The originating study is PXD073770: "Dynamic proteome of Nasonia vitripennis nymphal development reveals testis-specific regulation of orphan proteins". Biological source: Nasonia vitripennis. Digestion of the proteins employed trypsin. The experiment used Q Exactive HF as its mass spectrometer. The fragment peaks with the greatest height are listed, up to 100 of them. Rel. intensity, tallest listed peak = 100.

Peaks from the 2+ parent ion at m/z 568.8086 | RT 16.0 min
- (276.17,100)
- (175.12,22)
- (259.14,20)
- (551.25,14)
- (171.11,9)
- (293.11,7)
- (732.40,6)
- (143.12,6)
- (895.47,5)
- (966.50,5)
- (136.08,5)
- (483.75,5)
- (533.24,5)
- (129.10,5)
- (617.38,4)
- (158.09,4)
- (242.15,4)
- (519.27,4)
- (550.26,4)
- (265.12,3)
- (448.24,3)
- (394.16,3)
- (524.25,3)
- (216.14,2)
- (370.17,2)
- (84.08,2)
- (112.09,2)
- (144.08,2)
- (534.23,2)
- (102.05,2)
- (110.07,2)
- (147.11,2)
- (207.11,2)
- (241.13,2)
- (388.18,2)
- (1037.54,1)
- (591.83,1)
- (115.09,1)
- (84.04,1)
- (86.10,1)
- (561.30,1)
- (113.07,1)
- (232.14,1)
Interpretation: VAAYDTVNKR (99%)
PTMs: none | Chemical formula: C49H81N15O16 | Precursor mass error: +3.6 ppm | Cleavages seen: 6 of 9 | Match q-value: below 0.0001 | Source protein: Uncharacterized protein (100115439, A0A7M7M7Q0) | Residues: 623-632 | Neutral mass: 1135.603 Da | Order taken from the database: T6-K9
Fragment annotation: 84.08 = imm. K-NH3, 112.09 = imm. R-NH3, 136.08 = imm. Y, 143.12 = a(2), 158.09 = y(1)-NH3, 171.11 = b(2), 175.12 = y(1), 242.15 = b(3), 448.24 = y(7)++, 483.75 = y(8)++, 519.27 = y(9)++, 617.38 = y(5), 732.40 = y(6), 895.47 = y(7), 966.50 = y(8), 1037.54 = y(9)